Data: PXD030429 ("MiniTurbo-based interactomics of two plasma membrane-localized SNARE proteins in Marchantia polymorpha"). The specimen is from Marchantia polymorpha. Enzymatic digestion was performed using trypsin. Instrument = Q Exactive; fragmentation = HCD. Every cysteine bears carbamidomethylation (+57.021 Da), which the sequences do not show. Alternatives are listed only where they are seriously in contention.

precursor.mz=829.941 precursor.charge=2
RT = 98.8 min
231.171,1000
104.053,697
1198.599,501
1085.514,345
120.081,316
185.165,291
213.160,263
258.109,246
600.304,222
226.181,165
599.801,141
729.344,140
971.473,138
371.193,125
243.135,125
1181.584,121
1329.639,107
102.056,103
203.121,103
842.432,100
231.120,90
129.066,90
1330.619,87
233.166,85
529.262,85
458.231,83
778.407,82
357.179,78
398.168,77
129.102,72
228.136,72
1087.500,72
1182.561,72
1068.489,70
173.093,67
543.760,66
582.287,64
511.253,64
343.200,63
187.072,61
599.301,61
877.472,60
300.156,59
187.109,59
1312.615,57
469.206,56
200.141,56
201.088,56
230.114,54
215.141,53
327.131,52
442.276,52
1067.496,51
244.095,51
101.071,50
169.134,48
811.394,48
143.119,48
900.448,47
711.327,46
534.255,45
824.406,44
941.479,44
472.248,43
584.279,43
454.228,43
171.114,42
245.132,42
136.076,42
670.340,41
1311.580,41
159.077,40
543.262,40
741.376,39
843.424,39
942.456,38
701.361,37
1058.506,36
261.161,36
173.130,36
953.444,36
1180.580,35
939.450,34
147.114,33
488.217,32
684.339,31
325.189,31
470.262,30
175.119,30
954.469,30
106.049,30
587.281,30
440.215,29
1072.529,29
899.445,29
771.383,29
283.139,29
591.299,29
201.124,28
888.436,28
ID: AGELSAAELENLMVIV
ID confidence: 99%
PTMs: none
Chemical formula: C72H123N17O25S
Monoisotopic mass: 1657.8597 Da
Bond coverage: 13 of 15
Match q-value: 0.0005
Precursor neutral mass: 1657.867 Da
Order not shown by the fragments: A1-G2, I15-V16
Peak labels: 101.071 (a2); 102.056 (Imm-E); 104.053 (Imm-M); 129.066 (b2); 159.077 (internal SA); 173.093 (internal AE-CO); 173.130 (internal LS-CO); 187.072 (internal GE); 200.141 (internal NL-CO); 201.088 (internal AE); 201.124 (internal LS); 213.160 (y2-H2O); 215.141 (internal EL-CO); 228.136 (internal NL); 230.114 (a3); 231.171 (y2); 243.135 (internal EL); 244.095 (internal EN); 245.132 (internal LM); 258.109 (b3); 300.156 (internal GEL); 343.200 (a4); 357.179 (internal LEN); 371.193 (b4); 440.215 (b5-H2O); 458.231 (b5); 470.262 (internal LENL); 488.217 (internal ENLM); 511.253 (b6-H2O); 529.262 (b6); 582.287 (b7-H2O); 600.304 (b7); 711.327 (b8-H2O); 729.344 (b8); 842.432 (b9); 971.473 (b10); 1067.496 (b11-H2O); 1068.489 (b11-NH3); 1085.514 (b11); 1180.580 (b12-H2O); 1181.584 (b12-NH3); 1198.599 (b12); 1312.615 (b13-NH3); 1329.639 (b13)